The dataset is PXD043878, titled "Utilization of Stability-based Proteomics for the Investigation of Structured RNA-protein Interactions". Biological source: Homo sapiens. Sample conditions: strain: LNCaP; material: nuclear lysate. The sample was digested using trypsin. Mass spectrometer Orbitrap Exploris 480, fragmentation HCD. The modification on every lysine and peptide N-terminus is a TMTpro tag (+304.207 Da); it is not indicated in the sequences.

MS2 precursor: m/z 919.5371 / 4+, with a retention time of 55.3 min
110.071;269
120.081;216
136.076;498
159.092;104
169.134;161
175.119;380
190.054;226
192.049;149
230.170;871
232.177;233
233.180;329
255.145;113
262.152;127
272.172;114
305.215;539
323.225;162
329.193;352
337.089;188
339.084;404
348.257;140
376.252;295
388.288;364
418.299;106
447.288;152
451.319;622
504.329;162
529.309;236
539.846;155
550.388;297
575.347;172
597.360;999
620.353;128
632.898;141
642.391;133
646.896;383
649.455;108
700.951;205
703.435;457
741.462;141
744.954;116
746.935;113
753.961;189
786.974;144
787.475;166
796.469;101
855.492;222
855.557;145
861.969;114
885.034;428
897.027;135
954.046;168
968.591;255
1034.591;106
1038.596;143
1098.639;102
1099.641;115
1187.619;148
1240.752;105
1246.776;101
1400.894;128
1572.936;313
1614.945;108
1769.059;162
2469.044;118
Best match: AAQKADVLTTGAGNPVGDKLNVITVGPR
Chance of being right: 0.99
Runners-up: none
Modified residues: only the fixed ones
Elemental formula: C143[13C]21H279N39[15N]6O48
Precursor mass error: -2.9 ppm
Backbone bonds with an ion: 21 of 27
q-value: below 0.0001
Protein match: Catalase (CAT, P04040)
Position in protein: 20-47
Protein's organism: Homo sapiens
Observed mass: 3674.119 Da
Order not shown by the fragments: G11-G13, P15-V16, G17-D18, L20-N21, T24-V25
Explained peaks: 175.119 (y1+), 255.145 (y2-NH3+), 272.172 (y2+), 305.215 (cleaved tag), 329.193 (y3+), 348.257 (a1+), 376.252 (b1+), 447.288 (b2+), 504.329 (b4++), 529.309 (y5+), 539.846 (b5++), 575.347 (b3+), 597.360 (b6++), 642.391 (y6+), 646.896 (b7++), 700.951 (y10++), 703.435 (b8++), 741.462 (y7+), 744.954 (b9-H2O++), 753.961 (b9++), 786.974 (y12++), 787.475 (y12++ 13C), 885.034 (y14++), 897.027 (b13++), 954.046 (b14++), 968.591 (y9+), 1034.591 (y18++), 1400.894 (y10+), 1572.936 (y12+), 1614.945 (y26++), 1769.059 (y14+)